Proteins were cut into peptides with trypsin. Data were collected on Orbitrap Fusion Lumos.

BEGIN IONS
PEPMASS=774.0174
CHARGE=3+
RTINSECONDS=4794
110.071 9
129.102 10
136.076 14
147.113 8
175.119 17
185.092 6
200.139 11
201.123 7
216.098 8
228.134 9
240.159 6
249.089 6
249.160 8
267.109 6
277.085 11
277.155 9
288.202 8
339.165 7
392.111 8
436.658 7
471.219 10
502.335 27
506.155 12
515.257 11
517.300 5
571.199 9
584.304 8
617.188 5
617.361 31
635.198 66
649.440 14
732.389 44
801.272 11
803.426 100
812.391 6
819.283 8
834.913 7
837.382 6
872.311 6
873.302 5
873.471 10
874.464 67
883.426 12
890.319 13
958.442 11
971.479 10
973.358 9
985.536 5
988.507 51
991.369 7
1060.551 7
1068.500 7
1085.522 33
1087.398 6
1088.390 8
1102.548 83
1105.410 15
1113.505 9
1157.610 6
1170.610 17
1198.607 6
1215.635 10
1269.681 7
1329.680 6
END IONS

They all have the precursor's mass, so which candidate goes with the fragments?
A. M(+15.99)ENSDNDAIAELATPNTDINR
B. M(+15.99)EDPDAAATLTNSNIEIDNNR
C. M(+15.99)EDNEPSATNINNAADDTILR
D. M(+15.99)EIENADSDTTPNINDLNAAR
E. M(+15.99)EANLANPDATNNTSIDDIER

C, peptide M(+15.99)EDNEPSATNINNAADDTILR.

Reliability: firm
Assignments: 803.426 -> y_7, 1102.548 -> y_10, 874.464 -> y_8, 635.198 -> b_5, 988.507 -> y_9, 732.389 -> y_6, 1085.522 -> y_10-17, 617.361 -> y_5, 502.335 -> y_4, 175.119 -> y_1, 1105.410 -> b_10, 890.319 -> b_8, 506.155 -> b_4, 277.085 -> b_2, 801.272 -> b_7-18, 200.139 -> int(NI-28), 471.219 -> int(PSATN), 971.479 -> y_9-17, 1215.635 -> y_11, 571.199 -> b_5-64, 973.358 -> b_9-18, 228.134 -> int(NI), 819.283 -> b_7, 392.111 -> b_3, 216.098 -> int(TN), 584.304 -> int(PSATNI), 288.202 -> y_2, 1088.390 -> b_10-17, 991.369 -> b_9, 834.913 -> y_16-17^2+, 185.092 -> int(PS), 1087.398 -> b_10-18, 1198.607 -> y_11-17, 1329.680 -> y_12, 249.089 -> a_2, 872.311 -> b_8-18, 617.188 -> b_5-18, 873.302 -> b_8-17